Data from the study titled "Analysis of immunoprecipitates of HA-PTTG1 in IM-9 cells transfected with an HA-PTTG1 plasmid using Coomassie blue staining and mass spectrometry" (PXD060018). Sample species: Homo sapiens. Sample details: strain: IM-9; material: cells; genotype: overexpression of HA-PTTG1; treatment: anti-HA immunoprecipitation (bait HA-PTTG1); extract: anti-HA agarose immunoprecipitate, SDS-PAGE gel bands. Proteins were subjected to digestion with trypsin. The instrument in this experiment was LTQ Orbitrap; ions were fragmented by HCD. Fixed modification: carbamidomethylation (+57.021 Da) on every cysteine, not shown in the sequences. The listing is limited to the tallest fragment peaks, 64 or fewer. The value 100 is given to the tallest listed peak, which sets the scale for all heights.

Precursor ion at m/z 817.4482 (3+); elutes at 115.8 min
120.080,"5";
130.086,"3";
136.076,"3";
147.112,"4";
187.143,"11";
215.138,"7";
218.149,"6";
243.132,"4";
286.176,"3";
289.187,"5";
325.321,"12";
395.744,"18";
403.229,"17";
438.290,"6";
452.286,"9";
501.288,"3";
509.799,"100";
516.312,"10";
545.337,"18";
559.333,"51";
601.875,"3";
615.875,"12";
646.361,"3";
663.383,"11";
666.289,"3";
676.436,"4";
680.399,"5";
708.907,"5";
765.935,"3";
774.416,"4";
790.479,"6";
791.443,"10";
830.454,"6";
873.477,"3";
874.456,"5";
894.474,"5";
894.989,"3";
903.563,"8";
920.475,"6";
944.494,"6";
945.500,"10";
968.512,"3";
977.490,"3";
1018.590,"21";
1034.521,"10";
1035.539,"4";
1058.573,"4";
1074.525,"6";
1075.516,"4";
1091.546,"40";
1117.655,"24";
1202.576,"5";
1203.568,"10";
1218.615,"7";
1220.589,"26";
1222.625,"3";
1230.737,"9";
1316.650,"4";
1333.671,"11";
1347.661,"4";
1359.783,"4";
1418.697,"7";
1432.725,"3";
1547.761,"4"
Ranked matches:
1. SLYALFSQ(-17.03)FGHVVDIVALKTMK: long shot, 25%
Measured neutral mass: 2449.323 Da
Interpreted peaks:
120.080,"5" <immonium F>;
130.086,"3" <y1-NH3>;
136.076,"3" <immonium Y>;
147.112,"4" <y1>;
187.143,"11" <?>;
215.138,"7" <?>;
218.149,"6" <?>;
243.132,"4" <?>;
286.176,"3" <?>;
289.187,"5" <?>;
325.321,"12" <?>;
395.744,"18" <y7++>;
403.229,"17" <?>;
438.290,"6" <?>;
452.286,"9" <y8++>;
501.288,"3" <y9-NH3++>;
509.799,"100" <y9++>;
516.312,"10" <?>;
545.337,"18" <?>;
559.333,"51" <y10++>;
601.875,"3" <?>;
615.875,"12" <?>;
646.361,"3" <?>;
663.383,"11" <?>;
666.289,"3" <?>;
676.436,"4" <?>;
680.399,"5" <?>;
708.907,"5" <?>;
765.935,"3" <?>;
774.416,"4" <?>;
790.479,"6" <y7>;
791.443,"10" <?>;
830.454,"6" <?>;
873.477,"3" <?>;
874.456,"5" <?>;
894.474,"5" <?>;
894.989,"3" <?>;
903.563,"8" <y8>;
920.475,"6" <?>;
944.494,"6" <?>;
945.500,"10" <?>;
968.512,"3" <?>;
977.490,"3" <?>;
1018.590,"21" <y9>;
1034.521,"10" <?>;
1035.539,"4" <?>;
1058.573,"4" <?>;
1074.525,"6" <?>;
1075.516,"4" <?>;
1091.546,"40" <?>;
1117.655,"24" <y10>;
1202.576,"5" <?>;
1203.568,"10" <?>;
1218.615,"7" <?>;
1220.589,"26" <?>;
1222.625,"3" <?>;
1230.737,"9" <?>;
1316.650,"4" <?>;
1333.671,"11" <?>;
1347.661,"4" <?>;
1359.783,"4" <?>;
1418.697,"7" <?>;
1432.725,"3" <b13>;
1547.761,"4" <b14>